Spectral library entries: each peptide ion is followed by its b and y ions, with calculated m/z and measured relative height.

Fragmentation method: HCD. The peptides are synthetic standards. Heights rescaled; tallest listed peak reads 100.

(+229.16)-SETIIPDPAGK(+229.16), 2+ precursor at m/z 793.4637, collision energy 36
(317.20,14) [b1+]
(376.28,1) [y1+]
(433.30,1) [y2+]
(446.24,36) [b2+]
(463.78,1) [y7++]
(547.29,100) [b3+]
(601.39,12) [y4+]
(660.38,80) [b4+]
(813.47,6) [y6+]
(926.55,79) [y7+]
(1039.63,5) [y8+]
(1140.68,4) [y9+]
(1269.73,2) [y10+]

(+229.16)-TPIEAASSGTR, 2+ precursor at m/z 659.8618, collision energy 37
(175.12,14) [y1+]
(276.17,1) [y2+]
(331.22,41) [b1+]
(333.19,2) [y3+]
(420.22,3) [y4+]
(494.76,1) [y10++]
(507.25,3) [y5+]
(541.35,6) [b3+]
(578.29,5) [y6+]
(649.33,23) [y7+]
(670.40,17) [b4+]
(741.43,11) [b5+]
(778.37,15) [y8+]
(812.47,10) [b6+]
(891.45,8) [y9+]
(899.50,5) [b7+]
(986.54,2) [b8+]
(988.51,100) [y10+]
(1043.56,3) [b9+]
(1144.60,6) [b10+]

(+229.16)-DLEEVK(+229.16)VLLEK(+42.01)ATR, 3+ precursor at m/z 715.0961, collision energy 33
(175.12,70) [y1+]
(345.20,47) [b1+]
(458.28,21) [b2+]
(517.31,42) [y4+]
(586.85,76) [b6++]
(636.38,82) [b7++]
(664.93,41) [y9++]
(692.93,75) [b8++]
(714.46,100) [y10++]
(749.47,47) [b9++]
(759.44,28) [y6+]
(778.98,35) [y11++]
(813.99,72) [b10++]
(843.50,23) [y12++]
(872.52,28) [y7+]
(899.04,37) [b11++]
(900.05,57) [y13++]
(934.56,35) [b12++]
(985.08,23) [b13++]

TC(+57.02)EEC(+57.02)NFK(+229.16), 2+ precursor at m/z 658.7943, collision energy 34
(262.09,73) [b2+]
(376.28,100) [y1+]
(391.13,22) [b3+]
(523.34,76) [y2+]
(637.39,63) [y3+]
(797.42,81) [y4+]
(926.46,54) [y5+]
(1055.50,54) [y6+]

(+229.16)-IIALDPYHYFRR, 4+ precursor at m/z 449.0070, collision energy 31
(175.12,12) [y1+]
(343.25,18) [b1+]
(346.85,13) [y7+++]
(389.71,11) [y5++]
(456.34,26) [b2+]
(471.24,14) [y6++]
(478.29,2) [y3+]
(519.77,100) [y7++]
(527.38,51) [b3+]
(577.28,12) [y8++]
(633.82,4) [y9++]
(640.46,8) [b4+]
(641.35,2) [y4+]
(669.34,3) [y10++]
(755.49,8) [b5+]
(778.41,1) [y5+]

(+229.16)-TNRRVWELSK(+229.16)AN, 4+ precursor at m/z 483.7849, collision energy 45
(133.06,100) [y1+]
(204.10,14) [y2+]
(253.16,26) [b4+++]
(286.18,5) [b5+++]
(301.18,6) [b3++]
(331.22,8) [b1+]
(348.21,11) [b6+++]
(379.24,21) [b4++]
(391.22,82) [b7+++]
(428.77,17) [b5++]
(428.92,9) [b8+++]
(457.93,15) [b9+++]
(521.81,12) [b6++]
(561.36,14) [y3+]
(577.01,6) [b10+++]
(586.33,50) [b7++]
(601.36,6) [b3+]
(642.87,9) [b8++]
(648.39,21) [y4+]
(686.39,35) [b9++]
(744.44,8) [y10++]
(761.47,5) [y5+]
(1371.77,5) [b9+]

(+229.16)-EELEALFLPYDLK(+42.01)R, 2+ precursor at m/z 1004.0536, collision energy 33
(175.12,40) [y1+]
(345.22,7) [y2+]
(359.21,35) [b1+]
(458.31,100) [y3+]
(488.26,54) [b2+]
(573.34,13) [y4+]
(601.34,30) [b3+]
(730.38,48) [b4+]
(736.40,3) [y5+]
(801.42,44) [b5+]
(833.45,55) [y6+]
(914.50,45) [b6+]
(946.54,21) [y7+]
(1061.57,39) [b7+]
(1093.60,22) [y8+]
(1174.66,35) [b8+]
(1206.69,12) [y9+]
(1277.73,15) [y10+]
(1406.77,8) [y11+]
(1519.85,5) [y12+]
(1549.80,5) [b11+]
(1648.89,2) [y13+]

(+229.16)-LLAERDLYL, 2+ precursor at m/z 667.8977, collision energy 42
(132.10,11) [y1+]
(295.17,35) [y2+]
(340.19,2) [y5++]
(343.25,100) [b1+]
(406.76,23) [b5++]
(456.34,66) [b2+]
(464.28,94) [b6++]
(520.82,8) [b7++]
(527.38,59) [b3+]
(602.35,7) [b8++]
(656.42,37) [b4+]
(679.38,16) [y5+]
(808.42,4) [y6+]
(812.52,1) [b5+]
(879.46,20) [y7+]
(927.55,2) [b6+]
(992.54,25) [y8+]
(1040.63,1) [b7+]

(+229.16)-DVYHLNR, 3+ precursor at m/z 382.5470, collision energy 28
(175.12,14) [y1+]
(270.16,43) [y4++]
(289.16,24) [y2+]
(345.20,34) [b1+]
(351.69,6) [y5++]
(372.70,20) [b4++]
(401.22,6) [y6++]
(402.25,100) [y3+]
(429.24,2) [b5++]
(444.27,68) [b2+]
(486.26,1) [b6++]
(539.30,37) [y4+]
(607.33,72) [b3+]
(702.37,4) [y5+]
(744.39,3) [b4+]

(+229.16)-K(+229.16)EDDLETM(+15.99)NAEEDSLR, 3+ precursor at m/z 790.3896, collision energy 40
(175.12,22) [y1+]
(288.20,4) [y2+]
(294.22,2) [b1++]
(358.74,5) [b2++]
(375.24,36) [y3+]
(416.25,31) [b3++]
(473.77,100) [b4++]
(490.26,9) [y4+]
(530.31,17) [b5++]
(587.43,2) [b1+]
(594.83,28) [b6++]
(619.30,10) [y5+]
(645.35,12) [b7++]
(718.87,2) [b8++]
(748.35,8) [y6+]
(775.89,1) [b9++]
(819.38,9) [y7+]
(831.50,3) [b3+]
(933.43,11) [y8+]
(946.52,11) [b4+]
(1059.61,3) [b5+]
(1188.65,4) [b6+]
(1289.70,1) [b7+]

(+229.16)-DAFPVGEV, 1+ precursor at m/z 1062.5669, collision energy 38
(304.15,2) [y3+]
(345.20,67) [b1+]
(403.22,1) [y4+]
(416.23,100) [b2+]
(500.27,7) [y5+]
(563.30,63) [b3+]
(647.34,1) [y6+]
(660.36,12) [b4+]
(759.42,5) [b5+]
(816.45,3) [b6+]
(945.49,2) [b7+]

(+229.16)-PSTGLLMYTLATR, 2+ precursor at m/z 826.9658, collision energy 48
(175.12,81) [y1+]
(276.17,13) [y2+]
(347.20,14) [y3+]
(414.26,21) [b2+]
(460.29,13) [y4+]
(515.30,19) [b3+]
(561.34,10) [y5+]
(572.32,61) [b4+]
(685.41,100) [b5+]
(724.40,7) [y6+]
(798.49,72) [b6+]
(855.44,7) [y7+]
(929.53,26) [b7+]
(968.52,5) [y8+]
(1092.60,3) [b8+]

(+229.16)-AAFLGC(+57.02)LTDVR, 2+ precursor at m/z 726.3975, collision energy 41
(175.12,35) [y1+]
(274.19,100) [y2+]
(301.21,23) [b1+]
(372.24,26) [b2+]
(389.21,3) [y3+]
(490.26,2) [y4+]
(519.31,28) [b3+]
(603.35,2) [y5+]
(632.40,13) [b4+]
(689.42,13) [b5+]
(820.40,6) [y7+]
(849.45,12) [b6+]
(933.48,3) [y8+]
(962.53,2) [b7+]
(1080.55,3) [y9+]
(1151.59,4) [y10+]
(1178.61,8) [b9+]

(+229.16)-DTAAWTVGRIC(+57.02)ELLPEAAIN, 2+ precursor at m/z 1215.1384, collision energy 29
(133.06,2) [y1+]
(246.14,3) [y2+]
(345.20,13) [b1+]
(446.24,4) [b2+]
(517.28,7) [b3+]
(588.32,9) [b4+]
(614.31,43) [y6+]
(727.40,8) [y7+]
(774.40,8) [b5+]
(795.40,9) [b12++]
(851.94,19) [b13++]
(875.45,4) [b6+]
(908.48,70) [b14++]
(957.01,5) [b15++]
(974.51,4) [b7+]
(1021.53,36) [b16++]
(1043.04,3) [y19++]
(1057.05,49) [b17++]
(1092.57,100) [b18++]
(1149.11,79) [b19++]
(1589.79,4) [b12+]
(1655.88,4) [y15+]
(1815.96,21) [b14+]